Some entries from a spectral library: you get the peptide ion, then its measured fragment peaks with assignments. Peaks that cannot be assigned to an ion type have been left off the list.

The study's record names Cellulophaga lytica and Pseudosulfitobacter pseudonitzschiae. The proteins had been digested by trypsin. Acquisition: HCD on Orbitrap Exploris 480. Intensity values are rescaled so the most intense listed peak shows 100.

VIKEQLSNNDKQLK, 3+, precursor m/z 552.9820
(129.102 71) [y1-H2O]
(130.086 13) [y1-NH3]
(147.113 26) [y1]
(185.165 61) [a2]
(213.161 11) [b2]
(260.196 9) [y2]
(473.753 8) [y8(2+)]
(482.264 50) [y12(3+)]
(516.351 11) [y4]
(519.957 15) [y13(3+)]
(585.813 15) [y10-NH3(2+)]
(594.323 11) [y10(2+)]
(649.839 19) [y11-H2O(2+)]
(658.844 35) [y11(2+)]
(714.382 20) [y12-NH3(2+)]
(722.891 100) [y12(2+)]
(745.427 12) [y6]
(779.434 20) [y13(2+)]
(859.463 13) [y7]
(946.500 23) [y8]
(1059.577 9) [y9]
How sure: confident

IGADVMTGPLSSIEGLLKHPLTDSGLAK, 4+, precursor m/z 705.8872
(129.102 24) [y1-H2O]
(171.113 50) [b2]
(244.093 35) [int GAD]
(343.161 36) [int GADV]
(357.177 37) [b4]
(387.188 15) [int SIEG]
(428.252 24) [a5]
(451.253 24) [y9(2+)]
(456.248 21) [b5]
(475.288 34) [y5]
(691.363 16) [y7]
(692.730 41) [y20(3+)]
(711.736 43) [y21(3+)]
(725.425 50) [y14(2+)]
(780.945 16) [y15-H2O(2+)]
(789.102 30) [y23(3+)]
(789.949 69) [y15(2+)]
(846.492 35) [y16(2+)]
(890.007 58) [y17(2+)]
(901.500 77) [y9]
(933.523 100) [y18(2+)]
(990.064 19) [y19(2+)]
(1067.106 77) [y21(2+)]
(1117.630 72) [y22(2+)]
(1183.146 25) [y23(2+)]
How sure: confident

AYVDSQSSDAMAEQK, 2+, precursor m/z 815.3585
(129.103 4) [y1-H2O]
(136.076 24) [Imm-Y]
(147.113 6) [y1]
(207.113 79) [a2]
(215.103 8) [int VD]
(216.098 7) [int SQ]
(235.108 100) [b2]
(258.143 7) [y2-NH3]
(275.171 13) [y2]
(302.135 5) [int VDS]
(334.177 13) [b3]
(378.165 7) [int YVD]
(386.204 10) [y3-H2O]
(404.215 11) [y3]
(449.203 12) [b4]
(475.252 33) [y4]
(536.236 6) [b5]
(591.264 4) [y11(2+)]
(606.292 17) [y5]
(677.329 22) [y6]
(689.307 4) [y13-H2O(2+)]
(792.359 17) [y7]
(879.389 35) [y8]
(966.420 78) [y9]
(1077.451 14) [y10-NH3]
(1094.481 18) [y10]
(1181.511 43) [y11]
(1278.521 8) [y12-H2O]
(1279.511 10) [y12-NH3]
(1296.538 73) [y12]
(1395.610 22) [y13]
How sure: confident

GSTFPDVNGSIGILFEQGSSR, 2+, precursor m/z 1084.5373
(120.081 26) [Imm-F]
(175.120 8) [y1]
(213.087 22) [int PD]
(228.098 57) [b3-H2O]
(246.110 13) [b3]
(312.157 17) [int PDV]
(375.166 25) [b4-H2O]
(406.205 27) [y4]
(426.198 21) [int PDVN]
(534.264 27) [y5]
(663.307 33) [y6]
(686.317 15) [b7-H2O]
(810.375 51) [y7]
(879.950 21) [y17-NH3(2+)]
(888.453 58) [y17(2+)]
(923.459 69) [y8]
(961.976 13) [y18(2+)]
(962.478 27) [y18(2+) iso1]
(1036.549 15) [y9]
(1075.531 8) [parent-H2O(2+)]
(1076.534 9) [y10-NH3]
(1093.563 100) [y10]
(1206.658 30) [y11]
(1293.688 22) [y12]
(1350.703 52) [y13]
(1464.750 69) [y14]
(1563.809 13) [y15]
(1775.900 44) [y17]
How sure: confident

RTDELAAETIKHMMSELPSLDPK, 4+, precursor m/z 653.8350
(102.055 10) [Imm-E]
(104.053 12) [Imm-M]
(129.102 14) [y1-H2O]
(147.113 8) [y1]
(226.155 9) [y2-H2O]
(244.166 100) [y2]
(328.684 9) [y6(2+)]
(343.679 7) [b6(2+)]
(413.204 71) [int PSLD]
(502.226 22) [b4]
(559.308 9) [y5]
(615.304 42) [b5]
(656.362 94) [y6]
(674.356 28) [b12-H2O(2+)]
(686.347 30) [b6]
(748.880 12) [b13(2+)]
(749.381 12) [b13(2+) iso1]
(757.384 18) [b7]
(769.445 8) [y7]
(814.407 14) [b14(2+)]
(886.422 13) [b8]
(913.440 12) [b16-H2O(2+)]
(922.440 46) [b16(2+)]
(963.991 6) [y17(2+)]
(969.971 6) [b17-H2O(2+)]
(970.477 10) [b17-H2O(2+) iso1]
(978.979 33) [b17(2+)]
(985.519 11) [y9]
(987.482 6) [b9]
(1100.560 8) [b10]
How sure: confident

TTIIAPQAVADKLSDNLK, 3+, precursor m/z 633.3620
(129.102 20) [y1-H2O]
(130.086 24) [y1-NH3]
(147.113 13) [y1]
(175.107 30) [a2]
(185.092 15) [b2-H2O]
(199.181 25) [int II-CO]
(203.103 33) [b2]
(226.120 12) [int PQ]
(227.176 13) [int II]
(242.150 7) [int AVA]
(297.156 13) [int APQ]
(298.177 25) [b3-H2O]
(316.189 8) [b3]
(374.240 5) [y3]
(467.263 5) [int PQAVA]
(576.298 6) [y5]
(642.841 7) [y12-NH3(2+)]
(651.356 7) [y12(2+)]
(689.386 7) [y6]
(699.883 100) [y13(2+)]
(735.403 49) [y14(2+)]
(791.945 21) [y15(2+)]
(817.484 7) [y7]
(848.487 13) [y16(2+)]
(932.508 6) [y8]
(1003.544 20) [y9]
(1102.613 11) [y10]
(1173.653 16) [y11]
How sure: confident